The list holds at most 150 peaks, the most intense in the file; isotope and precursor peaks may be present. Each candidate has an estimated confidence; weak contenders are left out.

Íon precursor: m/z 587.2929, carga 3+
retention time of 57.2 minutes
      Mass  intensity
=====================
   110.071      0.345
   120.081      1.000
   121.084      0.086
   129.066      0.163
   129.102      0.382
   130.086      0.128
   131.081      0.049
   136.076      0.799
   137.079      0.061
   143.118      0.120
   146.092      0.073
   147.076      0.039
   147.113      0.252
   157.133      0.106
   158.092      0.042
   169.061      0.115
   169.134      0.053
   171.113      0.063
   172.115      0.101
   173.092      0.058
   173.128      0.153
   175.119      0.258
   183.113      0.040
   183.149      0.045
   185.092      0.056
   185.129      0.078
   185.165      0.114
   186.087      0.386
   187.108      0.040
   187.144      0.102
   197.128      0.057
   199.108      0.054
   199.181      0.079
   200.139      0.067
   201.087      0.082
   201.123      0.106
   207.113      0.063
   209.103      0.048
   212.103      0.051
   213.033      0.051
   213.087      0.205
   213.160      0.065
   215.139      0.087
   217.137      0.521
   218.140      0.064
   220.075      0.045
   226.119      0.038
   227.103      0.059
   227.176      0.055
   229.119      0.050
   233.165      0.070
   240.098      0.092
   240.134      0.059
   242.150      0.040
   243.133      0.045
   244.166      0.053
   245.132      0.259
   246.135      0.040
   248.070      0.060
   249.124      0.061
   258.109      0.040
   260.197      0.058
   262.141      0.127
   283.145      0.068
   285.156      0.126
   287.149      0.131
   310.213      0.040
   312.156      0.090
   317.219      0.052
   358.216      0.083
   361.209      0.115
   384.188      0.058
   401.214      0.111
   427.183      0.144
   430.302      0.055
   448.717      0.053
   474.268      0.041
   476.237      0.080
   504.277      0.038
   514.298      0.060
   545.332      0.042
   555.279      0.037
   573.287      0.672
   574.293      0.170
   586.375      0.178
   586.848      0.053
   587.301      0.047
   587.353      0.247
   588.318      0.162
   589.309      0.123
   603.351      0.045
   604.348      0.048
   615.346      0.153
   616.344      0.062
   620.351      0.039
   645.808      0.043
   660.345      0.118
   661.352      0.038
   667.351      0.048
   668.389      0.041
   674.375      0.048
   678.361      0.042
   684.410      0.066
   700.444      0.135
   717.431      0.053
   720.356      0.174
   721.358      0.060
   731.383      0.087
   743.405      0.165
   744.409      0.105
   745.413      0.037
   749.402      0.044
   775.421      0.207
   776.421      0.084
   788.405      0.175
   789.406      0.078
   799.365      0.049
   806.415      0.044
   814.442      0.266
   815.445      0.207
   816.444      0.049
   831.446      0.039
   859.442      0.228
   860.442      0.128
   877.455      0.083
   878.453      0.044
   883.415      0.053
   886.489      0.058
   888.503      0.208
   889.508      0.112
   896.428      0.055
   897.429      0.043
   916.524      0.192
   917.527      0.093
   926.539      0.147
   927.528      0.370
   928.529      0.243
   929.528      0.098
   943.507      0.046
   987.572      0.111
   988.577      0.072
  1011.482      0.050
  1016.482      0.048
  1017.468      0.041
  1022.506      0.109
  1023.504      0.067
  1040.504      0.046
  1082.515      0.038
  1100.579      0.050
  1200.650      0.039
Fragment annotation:
- 147.113: y1
- 262.141: y2
- 361.209: y3
- 476.237: y4
- 573.287: y5
- 287.149: y5²⁺
- 720.356: y6
- 883.415: y7
- 1011.482: y9
- 1082.515: y10
- 645.808: y12²⁺
- 258.109: b2
- 678.361: b6
- 749.402: b7
- 806.415: b8
- 877.455: b9
- 1040.504: b10
- 129.102: y1-H2O
- 130.086: y1-NH3
- 555.279: y5-H2O
- 240.098: b2-H2O
- 589.309: b5-H2O
- 660.345: b6-H2O
- 731.383: b7-H2O
- 788.405: b8-H2O
- 859.442: b9-H2O
- 1022.506: b10-H2O
- 312.156: internal PDV
- 427.183: internal PDVD
- 110.071: imm H
- 120.081: imm F
- 136.076: imm Y
- 121.084: imm F M+1
- 137.079: imm Y M+1
- 574.293: y5 M+1
- 661.352: b6-H2O M+1
- 721.358: y6 M+1
- 789.406: b8-H2O M+1
- 860.442: b9-H2O M+1
- 878.453: b9 M+1
- 1023.504: b10-H2O M+1
Best match: EQLVHAAGAYFPDVDK
ID confidence: confident, 99%
Not ruled out: none in contention
Modified residues: none
Elemental formula: C80H118N20O25
Theoretical neutral mass: 1758.8577 Da
Precursor mass error: -0.5 ppm
Bond coverage: 12 of 15
Protein match: Nuclease SbcCD subunit C (GQ588_04975, A0A857DGW1)
Species: Dehalobacter restrictus
Measured neutral mass: 1758.857 Da
Order not shown by the fragments: E1-Q2, L3-V4, H5-A6
Probably mixed in: MILAQTLPER, charge 2, m/z 586.33; its peaks: y1 175.119, b2 245.132, b3 358.216, y3 401.214, y4 514.298, y5 615.346, y6 743.405, y7 814.442, y8 927.528

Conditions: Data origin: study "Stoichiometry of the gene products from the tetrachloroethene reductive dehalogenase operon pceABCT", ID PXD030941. Sample from Dehalobacter restrictus. Cell-free extracts and soluble and membrane fractions from cultures grown on H2 with tetrachloroethene were analysed by discovery shotgun proteomics. These runs guided peptide selection for a targeted, heavy-peptide quantification. The peptides come from proteins digested with trypsin. Instrument used: Orbitrap Exploris 480. Fragmentation used: HCD.